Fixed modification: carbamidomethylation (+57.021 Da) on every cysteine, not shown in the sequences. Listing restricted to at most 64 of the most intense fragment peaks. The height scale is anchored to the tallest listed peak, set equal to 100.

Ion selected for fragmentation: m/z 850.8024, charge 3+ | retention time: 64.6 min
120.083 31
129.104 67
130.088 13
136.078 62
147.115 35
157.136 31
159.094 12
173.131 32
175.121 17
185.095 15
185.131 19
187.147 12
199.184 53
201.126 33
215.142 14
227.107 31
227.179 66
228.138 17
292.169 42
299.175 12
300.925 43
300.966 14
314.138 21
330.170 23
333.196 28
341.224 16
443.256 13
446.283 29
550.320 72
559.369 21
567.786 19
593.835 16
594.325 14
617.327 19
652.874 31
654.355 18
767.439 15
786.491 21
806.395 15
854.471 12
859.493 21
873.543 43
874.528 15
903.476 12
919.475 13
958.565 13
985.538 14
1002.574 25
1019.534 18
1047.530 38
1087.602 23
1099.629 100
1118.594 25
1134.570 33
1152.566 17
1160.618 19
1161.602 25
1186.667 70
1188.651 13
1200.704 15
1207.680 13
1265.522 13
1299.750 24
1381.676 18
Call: ILMLENSTYSVISPESGAVILWK
Match probability: 0.99
Other candidates: none close
Elemental formula: C117H188N26O35S; Explained intensity: 57%; Cleavages seen: 11 of 22; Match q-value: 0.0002; Protein: Acetyl-coenzyme A carboxylase carboxyl transferase subunit alpha (accA, A0A1D2LE85); Taxon: Brochothrix thermosphacta; Stretches of unproven order: M3-S10, E15-S16, G17-V19
Explained peaks: 147.115 is y1 | 333.196 is y2 | 446.283 is y3 | 559.369 is y4 | 786.491 is y7 | 1002.574 is y9 | 1099.629 is y10 | 550.320 is y10++ | 1186.667 is y11 | 593.835 is y11++ | 1299.750 is y12 | 227.179 is b2 | 1152.566 is b10 | 129.104 is y1-H2O | 130.088 is y1-NH3 | 1047.530 is b9-H2O | 1134.570 is b10-H2O | 199.184 is a2 | 173.131 is int IS-CO | 185.095 is int SP | 201.126 is int IS | 227.107 is int PE | 228.138 is int GAV | 314.138 is int SPE | 341.224 is int GAVI | 136.078 is Imm-Y | 159.094 is Imm-W

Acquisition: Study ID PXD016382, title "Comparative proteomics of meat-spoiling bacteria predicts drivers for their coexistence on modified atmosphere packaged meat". Conditions of this sample: material: bacterial cells; medium: meat simulation medium; time: exponential growth phase. The proteins underwent trypsin digestion. Fragmentation: HCD; instrument: Q Exactive HF-X.